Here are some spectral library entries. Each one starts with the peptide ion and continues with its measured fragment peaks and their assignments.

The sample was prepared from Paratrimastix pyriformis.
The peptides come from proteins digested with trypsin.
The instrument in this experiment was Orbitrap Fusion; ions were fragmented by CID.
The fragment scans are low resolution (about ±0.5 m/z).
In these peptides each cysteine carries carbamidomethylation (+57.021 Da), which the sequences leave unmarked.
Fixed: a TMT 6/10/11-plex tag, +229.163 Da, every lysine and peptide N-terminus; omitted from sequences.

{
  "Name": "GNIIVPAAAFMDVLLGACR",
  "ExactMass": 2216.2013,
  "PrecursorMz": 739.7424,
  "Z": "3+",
  "productMz": [335.13, 336.10, 406.04, 442.96, 458.90, 463.16, 464.09, 483.59, 518.74, 519.50, 576.31, 577.31, 578.21, 592.84, 602.26, 622.17, 627.36, 635.35, 642.39, 643.44, 658.08, 660.19, 665.78, 676.43, 688.78, 690.02, 692.14, 703.78, 704.48, 713.67, 716.48, 721.78, 722.49, 723.33, 726.46, 727.52, 728.50, 729.11, 755.19, 764.12, 765.25, 766.05, 790.06, 807.86, 821.27, 822.00, 822.72, 869.92, 877.82, 878.56, 879.92, 903.33, 906.92, 908.21, 916.27, 933.85, 941.96, 942.61, 965.91, 1022.93, 1034.78, 1036.82, 1182.57, 1492.94],
  "ab": [9, 3, 12, 4, 6, 100, 27, 8, 14, 5, 25, 7, 4, 5, 5, 3, 7, 4, 12, 4, 6, 4, 4, 7, 5, 10, 6, 4, 10, 4, 5, 5, 8, 7, 38, 10, 11, 5, 8, 5, 48, 19, 7, 3, 28, 66, 9, 7, 19, 84, 5, 9, 48, 5, 4, 5, 5, 12, 4, 3, 7, 7, 4, 4],
  "ion": ["y(2)", "", "y(3)", "", "", "y(4)", "y(4) M+1", "", "b(9)^2", "", "y(5)", "y(5) M+1", "", "", "", "", "b(4)", "", "", "", "b(11)^2", "", "", "", "y(13)-H2O^2", "", "", "", "", "", "", "", "", "", "b(5)", "b(5) M+1", "", "", "", "", "b(13)^2", "", "", "", "b(14)^2", "", "", "", "b(15)^2", "", "", "y(8)", "b(16)^2", "", "", "", "b(17)^2", "", "y(18)^2", "", "", "", "", ""]
}
P(correct): 0.99